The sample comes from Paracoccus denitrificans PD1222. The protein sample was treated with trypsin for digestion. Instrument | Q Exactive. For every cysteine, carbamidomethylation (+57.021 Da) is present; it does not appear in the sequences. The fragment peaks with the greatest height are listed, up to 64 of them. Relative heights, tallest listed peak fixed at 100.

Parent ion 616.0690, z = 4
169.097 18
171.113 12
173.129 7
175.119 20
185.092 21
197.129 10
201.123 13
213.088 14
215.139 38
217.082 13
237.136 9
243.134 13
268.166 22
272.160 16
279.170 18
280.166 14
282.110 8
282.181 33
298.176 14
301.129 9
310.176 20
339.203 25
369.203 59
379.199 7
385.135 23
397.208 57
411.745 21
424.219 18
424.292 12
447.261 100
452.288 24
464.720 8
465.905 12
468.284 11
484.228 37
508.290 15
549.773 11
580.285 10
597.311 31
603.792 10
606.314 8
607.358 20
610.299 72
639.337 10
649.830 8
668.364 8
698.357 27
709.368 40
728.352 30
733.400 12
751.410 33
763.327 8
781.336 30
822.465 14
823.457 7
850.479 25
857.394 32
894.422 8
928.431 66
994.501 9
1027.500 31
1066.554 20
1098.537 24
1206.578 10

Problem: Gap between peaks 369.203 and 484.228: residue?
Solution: The spacing comes out at 115.025. That corresponds to aspartate (D), residue mass 115.027.

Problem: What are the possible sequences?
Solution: TGLVHVSGVTDPSLAVAEMLDGHR
Match confidence: very high, 98%

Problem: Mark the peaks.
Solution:
175.12: y1
369.20: y3
484.23: y4
597.31: y5
728.35: y6
857.39: y7
928.43: y8
464.72: y8²⁺
1027.50: y9
1098.54: y10
549.77: y10²⁺
606.31: y11²⁺
649.83: y12²⁺
698.36: y13²⁺
465.91: y13³⁺
272.16: b3
508.29: b5
607.36: b6
751.41: b8
850.48: b9
1066.55: b11
580.29: y5-NH3
733.40: b8-H2O
171.11: internal-GL
173.13: internal-VT-CO
185.09: internal-PS
201.12: internal-VT
213.09: internal-DP
217.08: internal-TD
237.14: internal-VH
280.17: internal-PSL-H2O
298.18: internal-PSL
468.28: internal-PSLAV

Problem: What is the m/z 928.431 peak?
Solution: The peak at m/z 928.431 is y8: the last 8 residues (AEMLDGHR), charge 1+.

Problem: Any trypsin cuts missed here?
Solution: Missed cleavages: none.